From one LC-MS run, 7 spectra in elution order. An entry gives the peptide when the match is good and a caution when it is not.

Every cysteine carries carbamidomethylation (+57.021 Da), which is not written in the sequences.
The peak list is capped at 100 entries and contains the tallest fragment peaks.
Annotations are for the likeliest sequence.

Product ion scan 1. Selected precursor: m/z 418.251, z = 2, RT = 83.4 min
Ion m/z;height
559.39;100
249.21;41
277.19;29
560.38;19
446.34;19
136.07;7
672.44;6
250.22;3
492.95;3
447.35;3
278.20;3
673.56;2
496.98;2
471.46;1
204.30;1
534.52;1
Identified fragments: y4+ 446.34 | y5+ +I 559.39 | y6+ +L 672.44 | b2+ +YL 277.19 | b5+ +IGL 560.38 | a2+ 249.21 | y6+ isotope 673.56
Plausible peptides:
- YLIGLEK (0.99)
Modified residues: none
Protein match: HTH cro/C1-type domain-containing protein (B9G79_10245, A0A1Z3N8X2)
Position in protein: 124-130
Residues whose order the peaks leave open: G4-L5, E6-K7

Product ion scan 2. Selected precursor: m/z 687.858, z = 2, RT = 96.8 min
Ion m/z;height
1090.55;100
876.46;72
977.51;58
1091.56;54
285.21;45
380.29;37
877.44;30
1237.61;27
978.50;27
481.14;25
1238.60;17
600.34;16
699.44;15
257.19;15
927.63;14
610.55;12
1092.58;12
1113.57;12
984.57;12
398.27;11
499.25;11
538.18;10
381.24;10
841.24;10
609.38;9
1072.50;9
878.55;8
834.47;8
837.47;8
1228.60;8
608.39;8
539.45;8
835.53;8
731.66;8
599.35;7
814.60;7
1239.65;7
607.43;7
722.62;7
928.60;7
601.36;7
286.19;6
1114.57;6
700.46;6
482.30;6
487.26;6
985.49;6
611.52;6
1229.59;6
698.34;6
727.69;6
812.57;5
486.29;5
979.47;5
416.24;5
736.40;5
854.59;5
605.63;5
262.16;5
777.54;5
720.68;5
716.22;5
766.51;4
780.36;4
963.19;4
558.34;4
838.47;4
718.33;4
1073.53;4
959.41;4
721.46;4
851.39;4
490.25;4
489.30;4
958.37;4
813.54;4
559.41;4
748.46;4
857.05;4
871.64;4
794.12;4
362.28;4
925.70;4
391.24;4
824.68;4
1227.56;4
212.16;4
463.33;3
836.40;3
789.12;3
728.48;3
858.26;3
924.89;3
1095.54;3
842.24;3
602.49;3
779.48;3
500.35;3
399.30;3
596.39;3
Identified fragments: y2+ +DK 262.16 | y3+ +E 391.24 | y4+ +F 538.18 | y5+ +A 609.38 | y7+ +VA 779.48 | y8+ +P 876.46 | y9+ +T 977.51 | y10+ +L 1090.55 | y11+ +F 1237.61 | b2+ +HF 285.21 | b3+ +L 398.27 | b4+ +T 499.25 | b5+ +P 596.39 | b7+ +VA 766.51 | b8+ +A 837.47 | b9+ +F 984.57 | b10+ +E 1113.57 | b11+ +D 1228.60 | y9-H2O+ 959.41 | y10-H2O+ 1072.50 | y11-H2O++ 610.55 | b3-H2O+ 380.29 | b7-H2O+ 748.46 | b10-H2O+ 1095.54 | a2+ 257.19 | b3-H2O+ isotope 381.24 | b3+ isotope 399.30 | b4+ isotope 500.35 | b8+ isotope 838.47 | y8+ isotope 877.44 | y9+ isotope 978.50 | b9+ isotope 985.49 | y10+ isotope 1091.56 | b10+ isotope 1114.57 | b11+ isotope 1229.59 | y11+ isotope 1238.60
Plausible peptides:
- HFLTPVAAFEDK (0.99)
Modified residues: none
Residues whose order the peaks leave open: V6-A7

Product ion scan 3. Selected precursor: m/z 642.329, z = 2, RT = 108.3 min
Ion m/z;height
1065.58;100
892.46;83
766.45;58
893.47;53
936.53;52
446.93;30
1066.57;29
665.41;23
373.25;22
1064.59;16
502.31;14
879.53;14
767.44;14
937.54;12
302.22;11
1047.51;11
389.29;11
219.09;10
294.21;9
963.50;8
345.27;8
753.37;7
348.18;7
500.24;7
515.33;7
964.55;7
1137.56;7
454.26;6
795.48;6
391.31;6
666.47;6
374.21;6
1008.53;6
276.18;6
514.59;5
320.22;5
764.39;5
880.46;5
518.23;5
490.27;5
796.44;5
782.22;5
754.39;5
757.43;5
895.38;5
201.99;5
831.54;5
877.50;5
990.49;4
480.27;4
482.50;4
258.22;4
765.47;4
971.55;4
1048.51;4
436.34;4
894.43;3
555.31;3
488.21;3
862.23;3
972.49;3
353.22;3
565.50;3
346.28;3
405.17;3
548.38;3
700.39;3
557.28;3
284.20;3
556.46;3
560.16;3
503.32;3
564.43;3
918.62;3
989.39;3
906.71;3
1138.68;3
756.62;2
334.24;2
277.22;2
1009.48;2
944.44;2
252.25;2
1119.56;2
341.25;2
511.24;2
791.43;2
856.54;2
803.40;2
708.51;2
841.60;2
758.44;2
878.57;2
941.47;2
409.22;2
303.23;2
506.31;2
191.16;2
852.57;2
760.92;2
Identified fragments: y2+ +EK 276.18 | y3+ +L 389.29 | y4+ +L 502.31 | y5+ +Y 665.41 | y6+ +T 766.45 | y7+ +L 879.53 | y8+ +G 936.53 | y9+ +E 1065.58 | b2+ +AM[Oxidation] 219.09 | b3+ +E 348.18 | b4+ +G 405.17 | b5+ +L 518.23 | b8+ +TYL 895.38 | b9+ +L 1008.53 | b10+ +E 1137.56 | y8-H2O+ 918.62 | y9-H2O+ 1047.51 | b5-H2O+ 500.24 | b7-H2O+ 764.39 | b8-H2O+ 877.50 | b9-H2O+ 990.49 | b10-H2O+ 1119.56 | a2+ 191.16 | a3+ 320.22 | a5+ 490.27 | y4+ isotope 503.32 | y5+ isotope 666.47 | y6+ isotope 767.44 | b8-H2O+ isotope 878.57 | y7+ isotope 880.46 | y8+ isotope 937.54 | b9+ isotope 1009.48 | y9+ isotope 1066.57 | b10+ isotope 1138.68
Plausible peptides:
- AM[Oxidation]EGLTYLLEK (0.99)
Modified residues: oxidation on M2
Protein match: diguanylate cyclase (B9G79_00860, A0A1Z3N416)
Position in protein: 119-129
Residues whose order the peaks leave open: A1-M2

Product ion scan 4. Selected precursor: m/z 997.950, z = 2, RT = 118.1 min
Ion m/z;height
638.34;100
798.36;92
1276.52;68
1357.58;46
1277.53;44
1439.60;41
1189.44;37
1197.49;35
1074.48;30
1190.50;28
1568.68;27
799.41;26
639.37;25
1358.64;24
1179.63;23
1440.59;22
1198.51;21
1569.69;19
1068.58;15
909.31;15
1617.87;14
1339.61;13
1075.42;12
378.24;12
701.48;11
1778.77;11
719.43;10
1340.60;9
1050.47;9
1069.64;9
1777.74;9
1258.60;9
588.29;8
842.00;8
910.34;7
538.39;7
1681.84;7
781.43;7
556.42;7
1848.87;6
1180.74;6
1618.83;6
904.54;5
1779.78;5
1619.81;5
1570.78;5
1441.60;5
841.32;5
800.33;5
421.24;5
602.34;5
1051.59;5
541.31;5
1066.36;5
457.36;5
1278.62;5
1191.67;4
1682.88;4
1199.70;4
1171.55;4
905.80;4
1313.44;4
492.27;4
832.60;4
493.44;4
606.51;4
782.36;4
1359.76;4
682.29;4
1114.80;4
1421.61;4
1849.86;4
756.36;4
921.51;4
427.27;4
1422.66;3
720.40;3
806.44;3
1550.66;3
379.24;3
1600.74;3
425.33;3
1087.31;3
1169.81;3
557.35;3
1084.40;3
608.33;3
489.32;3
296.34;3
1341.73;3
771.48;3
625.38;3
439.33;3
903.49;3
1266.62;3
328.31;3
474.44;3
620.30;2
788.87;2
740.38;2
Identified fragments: y3+ +CAK 378.24 | y4+ +Y 541.31 | y5+ +P 638.34 | y6+ +C 798.36 | y8+ +FE 1074.48 | y9+ +D 1189.44 | y10+ +S 1276.52 | y11+ +Y 1439.60 | y12+ +E 1568.68 | y13+ +I 1681.84 | b4+ 427.27 | b5+ +E 556.42 | b6+ +Y 719.43 | b7+ +S 806.44 | b8+ +D 921.51 | b9+ +F 1068.58 | b10+ +E 1197.49 | b11+ +C 1357.58 | b13+ +PY 1617.87 | b14+ +C 1777.74 | b15+ +A 1848.87 | y5-H2O+ 620.30 | y6-NH3+ 781.43 | y7-H2O+ 909.31 | y9-H2O+ 1171.55 | y10-H2O+ 1258.60 | y11-H2O+ 1421.61 | y12-H2O+ 1550.66 | b3-H2O+ 296.34 | b5-H2O+ 538.39 | b6-H2O+ 701.48 | b8-H2O+ 903.49 | b9-H2O+ 1050.47 | b10-H2O+ 1179.63 | b11-H2O+ 1339.61 | y3+ isotope 379.24 | b5+ isotope 557.35 | y5+ isotope 639.37 | y6-NH3+ isotope 782.36 | y6+ isotope 799.41 | b9-H2O+ isotope 1051.59 | b9+ isotope 1069.64 | y8+ isotope 1075.42 | b10-H2O+ isotope 1180.74 | y9+ isotope 1190.50 | b10+ isotope 1198.51 | y10+ isotope 1277.53 | b11-H2O+ isotope 1340.60 | b11+ isotope 1358.64 | y11+ isotope 1440.59 | y12+ isotope 1569.69 | b13+ isotope 1618.83 | y13+ isotope 1682.88 | b14+ isotope 1778.77 | b15+ isotope 1849.86
Plausible peptides:
- VTIIEYSDFECPYCAK (0.99)
Modified residues: only the fixed ones
Residues whose order the peaks leave open: V1-I3

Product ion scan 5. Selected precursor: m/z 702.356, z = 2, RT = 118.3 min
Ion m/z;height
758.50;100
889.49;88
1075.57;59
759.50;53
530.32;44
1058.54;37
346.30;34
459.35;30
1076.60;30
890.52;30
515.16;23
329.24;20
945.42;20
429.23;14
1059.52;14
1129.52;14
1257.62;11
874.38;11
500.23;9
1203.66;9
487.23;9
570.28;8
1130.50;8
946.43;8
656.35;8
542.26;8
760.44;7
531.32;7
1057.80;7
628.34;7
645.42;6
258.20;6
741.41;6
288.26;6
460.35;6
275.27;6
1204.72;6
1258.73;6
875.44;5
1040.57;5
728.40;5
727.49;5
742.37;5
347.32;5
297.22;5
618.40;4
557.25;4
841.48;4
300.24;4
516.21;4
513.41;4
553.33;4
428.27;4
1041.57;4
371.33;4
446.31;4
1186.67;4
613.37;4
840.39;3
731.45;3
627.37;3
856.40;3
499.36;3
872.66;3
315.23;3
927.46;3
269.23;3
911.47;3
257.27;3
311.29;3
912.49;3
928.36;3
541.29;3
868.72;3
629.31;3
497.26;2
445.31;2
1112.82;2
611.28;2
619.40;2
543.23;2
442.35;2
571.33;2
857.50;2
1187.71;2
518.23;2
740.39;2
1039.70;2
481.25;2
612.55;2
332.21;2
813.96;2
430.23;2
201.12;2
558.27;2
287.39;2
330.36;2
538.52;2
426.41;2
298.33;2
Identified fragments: y2+ +QK 275.27 | y3+ +A 346.30 | y4+ +L 459.35 | y5+ +A 530.32 | y6+ +D 645.42 | y7+ +L 758.50 | y8+ +M 889.49 | y8++ 445.31 | y9+ +W 1075.57 | y10+ +Q 1203.66 | b2+ +AE 201.12 | b4+ +QW 515.16 | b7+ +MLD 874.38 | b8+ +A 945.42 | b9+ +L 1058.54 | b10+ +A 1129.52 | b11+ +Q 1257.62 | y2-H2O+ 257.27 | y2-NH3+ 258.20 | y4-NH3+ 442.35 | y5-NH3+ 513.41 | y6-H2O+ 627.37 | y7-H2O+ 740.39 | y10-NH3+ 1186.67 | b4-H2O+ 497.26 | b7-H2O+ 856.40 | b8-H2O+ 927.46 | b9-H2O+ 1040.57 | a4+ 487.23 | b3+ or y3-NH3+ 329.24 | y4+ isotope 460.35 | b4+ isotope 516.21 | y5+ isotope 531.32 | y7+ isotope 759.50 | b7+ isotope 875.44 | y8+ isotope 890.52 | b8+ isotope 946.43 | b9+ isotope 1059.52 | y9+ isotope 1076.60 | b10+ isotope 1130.50 | y10-NH3+ isotope 1187.71 | y10+ isotope 1204.72 | b11+ isotope 1258.73
Plausible peptides:
- AEQWMLDALAQK (0.50)
- AEQWMIDALAQK (0.50)

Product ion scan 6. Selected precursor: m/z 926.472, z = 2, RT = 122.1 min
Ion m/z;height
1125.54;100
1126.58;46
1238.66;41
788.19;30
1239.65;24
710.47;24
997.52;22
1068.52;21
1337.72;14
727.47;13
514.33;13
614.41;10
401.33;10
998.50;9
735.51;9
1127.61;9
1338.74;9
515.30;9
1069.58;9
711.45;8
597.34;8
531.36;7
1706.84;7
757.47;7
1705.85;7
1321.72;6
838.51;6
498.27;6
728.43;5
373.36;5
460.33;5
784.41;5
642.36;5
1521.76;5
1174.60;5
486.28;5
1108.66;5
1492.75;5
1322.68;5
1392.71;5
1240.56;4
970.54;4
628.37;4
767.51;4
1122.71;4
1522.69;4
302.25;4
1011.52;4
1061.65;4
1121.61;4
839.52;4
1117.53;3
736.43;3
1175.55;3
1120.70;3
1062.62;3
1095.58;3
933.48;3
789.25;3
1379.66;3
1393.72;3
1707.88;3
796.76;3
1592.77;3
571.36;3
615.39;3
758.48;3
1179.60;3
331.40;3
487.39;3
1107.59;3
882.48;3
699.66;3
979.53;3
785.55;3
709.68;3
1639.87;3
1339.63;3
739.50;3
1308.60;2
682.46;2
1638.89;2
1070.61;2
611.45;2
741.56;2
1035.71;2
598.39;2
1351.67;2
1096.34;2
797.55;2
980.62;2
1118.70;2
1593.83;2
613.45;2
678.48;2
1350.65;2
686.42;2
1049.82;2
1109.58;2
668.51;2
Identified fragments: y3+ +AIK 331.40 | y4+ +E 460.33 | y5+ +A 531.36 | y6+ +F 678.48 | y7+ +G 735.51 | y8+ +M[Oxidation] 882.48 | y9+ +D 997.52 | y10+ +A 1068.52 | y11+ +G 1125.54 | y12+ +L 1238.66 | y13+ +V 1337.72 | y16+ +PGF 1638.89 | b5+ 515.30 | b6+ +V 614.41 | b7+ +L 727.47 | b8+ +G 784.41 | b10+ +AD 970.54 | b11+ +M[Oxidation] 1117.53 | b12+ +G 1174.60 | b13+ +F 1321.72 | b14+ +A 1392.71 | b15+ +E 1521.76 | b16+ +A 1592.77 | b17+ +I 1705.85 | y5-NH3+ 514.33 | y9-H2O+ 979.53 | y11-H2O+ 1107.59 | b5-NH3+ 498.27 | b6-NH3+ 597.34 | b7-NH3+ 710.47 | b8-NH3+ 767.51 | b9-NH3+ 838.51 | b6-NH3+ isotope 598.39 | b6+ isotope 615.39 | b7-NH3+ isotope 711.45 | b7+ isotope 728.43 | y7+ isotope 736.43 | b8+ isotope 785.55 | b9-NH3+ isotope 839.52 | y9+ isotope 998.50 | y10+ isotope 1069.58 | b11+ isotope 1118.70 | y11+ isotope 1126.58 | b12+ isotope 1175.55 | y12+ isotope 1239.65 | b13+ isotope 1322.68 | y13+ isotope 1338.74 | b14+ isotope 1393.72 | b15+ isotope 1522.69 | b16+ isotope 1593.83 | y16+ isotope 1639.87 | b17+ isotope 1706.84
Plausible peptides:
- VNPGFVLGADM[Oxidation]GFAEAIK (0.99)
Modified residues: oxidation on M11
Protein match: Molybdopterin oxidoreductase (B9G79_10835, A0A1Z3N9A3)
Position in protein: 454-471
Residues whose order the peaks leave open: V1-N2, P3-F5

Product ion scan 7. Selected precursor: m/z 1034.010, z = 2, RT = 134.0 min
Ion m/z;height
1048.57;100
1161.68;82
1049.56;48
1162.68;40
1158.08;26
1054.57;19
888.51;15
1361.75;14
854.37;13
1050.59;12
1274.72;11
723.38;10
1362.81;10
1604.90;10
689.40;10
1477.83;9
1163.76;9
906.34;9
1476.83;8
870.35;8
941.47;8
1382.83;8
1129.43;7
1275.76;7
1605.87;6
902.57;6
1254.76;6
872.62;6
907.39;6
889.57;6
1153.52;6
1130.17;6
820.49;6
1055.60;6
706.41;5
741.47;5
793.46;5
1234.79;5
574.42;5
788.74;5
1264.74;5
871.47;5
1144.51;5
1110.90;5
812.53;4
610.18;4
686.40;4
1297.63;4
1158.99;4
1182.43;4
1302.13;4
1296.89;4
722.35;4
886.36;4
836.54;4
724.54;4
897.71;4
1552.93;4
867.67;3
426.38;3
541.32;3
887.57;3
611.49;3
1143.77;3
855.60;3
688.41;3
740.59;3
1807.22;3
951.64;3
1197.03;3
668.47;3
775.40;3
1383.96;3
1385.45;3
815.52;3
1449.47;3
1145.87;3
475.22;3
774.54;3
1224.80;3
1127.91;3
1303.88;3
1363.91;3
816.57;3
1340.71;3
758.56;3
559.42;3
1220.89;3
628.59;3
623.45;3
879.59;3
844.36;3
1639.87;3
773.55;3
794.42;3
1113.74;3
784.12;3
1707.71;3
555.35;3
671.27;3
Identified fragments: y5+ 574.42 | y6+ +D 689.40 | y7+ +M 820.49 | y9+ +PM 1048.57 | y10+ +L 1161.68 | y11+ +I 1274.72 | y12+ +S 1361.75 | y13+ +D 1476.83 | y15+ +GA 1604.90 | b7+ 706.41 | b8+ +S 793.46 | b9+ +I 906.34 | b7-H2O+ 688.41 | b8-H2O+ 775.40 | b9-H2O+ 888.51 | b8+ isotope 794.42 | b9-H2O+ isotope 889.57 | b9+ isotope 907.39 | y9+ isotope 1049.56 | y10+ isotope 1162.68 | y11+ isotope 1275.76 | y12+ isotope 1362.81 | y13+ isotope 1477.83 | y15+ isotope 1605.87
Plausible peptides:
- FSVEGADSILPMMDTLVNK (0.99)
Modified residues: none
Residues whose order the peaks leave open: F1-E4, G5-A6, P11-M12, T15-K19

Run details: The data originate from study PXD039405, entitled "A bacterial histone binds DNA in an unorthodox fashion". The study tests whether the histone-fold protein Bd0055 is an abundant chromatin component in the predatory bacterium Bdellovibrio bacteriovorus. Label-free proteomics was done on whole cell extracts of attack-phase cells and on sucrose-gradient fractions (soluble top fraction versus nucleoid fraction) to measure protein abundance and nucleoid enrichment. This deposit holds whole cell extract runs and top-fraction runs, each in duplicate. The sample: organism: Bdellovibrio bacteriovorus; material: cells; extract: sucrose gradient top fraction (soluble cytosolic proteins); method: LTQ Orbitrap Velos, CID, 120 min stepped gradient. Protease: trypsin. Ion dissociation was performed by CID. MS2 resolution: low (0.5 m/z tolerance).